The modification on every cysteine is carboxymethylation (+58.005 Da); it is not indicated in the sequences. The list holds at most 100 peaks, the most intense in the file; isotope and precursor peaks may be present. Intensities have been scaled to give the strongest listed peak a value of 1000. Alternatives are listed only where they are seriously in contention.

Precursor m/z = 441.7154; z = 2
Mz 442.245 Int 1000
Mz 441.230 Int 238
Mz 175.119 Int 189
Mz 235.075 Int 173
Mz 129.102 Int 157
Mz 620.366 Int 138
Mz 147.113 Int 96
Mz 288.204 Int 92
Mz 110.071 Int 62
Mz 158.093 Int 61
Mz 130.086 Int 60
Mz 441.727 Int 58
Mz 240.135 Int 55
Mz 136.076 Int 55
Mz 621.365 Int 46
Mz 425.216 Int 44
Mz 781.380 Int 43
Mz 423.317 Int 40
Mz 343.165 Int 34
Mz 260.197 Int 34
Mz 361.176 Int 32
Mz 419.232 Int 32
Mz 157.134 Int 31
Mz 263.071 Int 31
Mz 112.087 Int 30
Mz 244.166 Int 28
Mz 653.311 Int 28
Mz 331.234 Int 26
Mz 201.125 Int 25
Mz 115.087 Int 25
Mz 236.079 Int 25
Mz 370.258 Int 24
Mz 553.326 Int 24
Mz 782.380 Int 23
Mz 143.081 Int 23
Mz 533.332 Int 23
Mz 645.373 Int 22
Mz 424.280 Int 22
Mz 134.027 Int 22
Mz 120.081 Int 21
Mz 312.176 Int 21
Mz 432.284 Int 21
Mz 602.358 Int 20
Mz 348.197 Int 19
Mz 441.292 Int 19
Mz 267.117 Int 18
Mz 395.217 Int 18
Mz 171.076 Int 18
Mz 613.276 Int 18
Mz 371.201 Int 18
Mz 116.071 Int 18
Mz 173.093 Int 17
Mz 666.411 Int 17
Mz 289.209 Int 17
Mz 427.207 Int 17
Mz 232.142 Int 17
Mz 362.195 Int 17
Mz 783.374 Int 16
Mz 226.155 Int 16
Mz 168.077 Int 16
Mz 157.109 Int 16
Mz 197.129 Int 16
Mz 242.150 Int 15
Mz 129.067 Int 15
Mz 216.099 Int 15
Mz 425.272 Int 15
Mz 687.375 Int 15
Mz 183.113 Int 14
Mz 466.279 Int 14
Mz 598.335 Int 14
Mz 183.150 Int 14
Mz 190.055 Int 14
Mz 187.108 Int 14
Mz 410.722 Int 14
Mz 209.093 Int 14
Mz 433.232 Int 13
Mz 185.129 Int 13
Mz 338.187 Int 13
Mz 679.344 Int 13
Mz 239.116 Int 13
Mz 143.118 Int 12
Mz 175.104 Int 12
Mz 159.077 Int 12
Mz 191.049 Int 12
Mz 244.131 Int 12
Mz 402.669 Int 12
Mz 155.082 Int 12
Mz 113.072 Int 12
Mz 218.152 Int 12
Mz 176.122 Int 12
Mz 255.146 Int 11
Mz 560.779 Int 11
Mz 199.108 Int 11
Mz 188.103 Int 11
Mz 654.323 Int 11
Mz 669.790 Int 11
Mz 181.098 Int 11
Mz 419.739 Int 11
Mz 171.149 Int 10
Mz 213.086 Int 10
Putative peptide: TCSTTALK (near certain, 99%)
Molecular formula: C35H63N9O15S
Backbone bonds with an ion: 7 of 7
Protein match: Heterochromatin protein 1-binding protein 3 (HP1BP3, Q5SSJ5)
Residues: 358-365
Order not fixed by the main ion series: none
Peak identities: 235.075 = a2 | 129.102 = y1-H2O | 620.366 = y6 | 147.113 = y1 | 130.086 = y1-NH3 | 621.365 = y6 13C | 781.380 = y7 | 260.197 = y2 | 361.176 = STTA internal | 263.071 = b2 | 331.234 = y3 | 236.079 = a2 13C | 782.380 = y7 13C | 533.332 = y5 | 432.284 = y4 | 602.358 = y6-H2O

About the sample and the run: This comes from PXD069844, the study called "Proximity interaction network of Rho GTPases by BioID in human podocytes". The sample under study is from Homo sapiens. Peptides were generated by digestion with trypsin. Acquired on Orbitrap Fusion.